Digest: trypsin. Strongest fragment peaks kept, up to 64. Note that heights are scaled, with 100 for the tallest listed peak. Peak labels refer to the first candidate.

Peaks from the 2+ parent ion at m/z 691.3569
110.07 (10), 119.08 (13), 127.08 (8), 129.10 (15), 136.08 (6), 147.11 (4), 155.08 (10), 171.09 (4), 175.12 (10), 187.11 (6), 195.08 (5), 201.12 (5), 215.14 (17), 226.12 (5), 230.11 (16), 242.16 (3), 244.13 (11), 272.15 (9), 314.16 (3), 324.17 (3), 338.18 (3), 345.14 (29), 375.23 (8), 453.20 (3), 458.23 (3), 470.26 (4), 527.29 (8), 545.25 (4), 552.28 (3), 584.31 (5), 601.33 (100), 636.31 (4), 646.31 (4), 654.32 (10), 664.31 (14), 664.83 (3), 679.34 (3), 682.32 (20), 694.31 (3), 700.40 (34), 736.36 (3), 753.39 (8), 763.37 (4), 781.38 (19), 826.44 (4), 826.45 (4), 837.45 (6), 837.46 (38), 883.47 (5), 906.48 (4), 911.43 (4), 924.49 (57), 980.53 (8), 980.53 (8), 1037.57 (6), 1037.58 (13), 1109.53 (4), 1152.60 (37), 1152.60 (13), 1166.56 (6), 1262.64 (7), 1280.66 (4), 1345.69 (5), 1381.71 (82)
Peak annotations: 175.12 (y1 +R), 375.23 (y3 +SI), 601.33 (y5 +PE), 700.40 (y6 +V), 837.46 (y7 +H), 924.49 (y8 +S), 1037.58 (y9 +L), 1152.60 (y10 +D), 1280.66 (y11 +Q), 230.11 (b2 +TQ), 345.14 (b3 +D), 458.23 (b4 +L), 545.25 (b5 +S), 682.32 (b6 +H), 781.38 (b7 +V), 584.31 (y5-NH3), 906.48 (y8-H2O), 1262.64 (y11-H2O), 664.31 (b6-H2O), 763.37 (b7-H2O), 654.32 (a6), 753.39 (a7), 1381.71 (prec), 324.17 (internal SHV), 338.18 (internal LSH), 110.07 (immonium H)
Ranking: {"TQDLSHVPESIR": "99%"}
Modified residues: none | Molecular formula: C58H96N18O21 | Monoisotopic mass: 1380.6997 Da | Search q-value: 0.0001 | Order taken from the database: P8-E9, S10-I11